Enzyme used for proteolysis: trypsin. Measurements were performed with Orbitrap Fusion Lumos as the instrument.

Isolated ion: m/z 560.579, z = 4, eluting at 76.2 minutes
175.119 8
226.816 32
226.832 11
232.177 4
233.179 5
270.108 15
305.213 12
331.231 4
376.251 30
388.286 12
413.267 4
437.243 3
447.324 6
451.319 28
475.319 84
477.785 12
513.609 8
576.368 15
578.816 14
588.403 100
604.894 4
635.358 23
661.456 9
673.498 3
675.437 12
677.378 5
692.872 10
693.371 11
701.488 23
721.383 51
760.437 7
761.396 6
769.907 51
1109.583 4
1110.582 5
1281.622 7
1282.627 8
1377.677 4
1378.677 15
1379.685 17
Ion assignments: 175.119: y1, 413.267: y4²⁺, 477.785: y5²⁺, 578.816: y7²⁺, 635.358: y8²⁺, 692.872: y9²⁺, 721.383: y10²⁺, 769.907: y11²⁺, 513.609: y11³⁺, 376.251: b1, 475.319: b2, 588.403: b3, 701.488: b4, 761.396: y11-NH3²⁺, 447.324: a2, 270.108: int PGD, 677.378: int DEK(tmtpro), 305.213: intact tag, 693.371: y9²⁺ iso1
Proposed peptide: (tmtpro)-AVLLPGDLSDEK(tmtpro)FAR (confident, 99%)
PTMs: a TMTpro tag on the N-terminus and a TMTpro tag on K12; Measured neutral mass: 2238.287 Da; Residues whose order the peaks leave open: S9-D10, K12-A14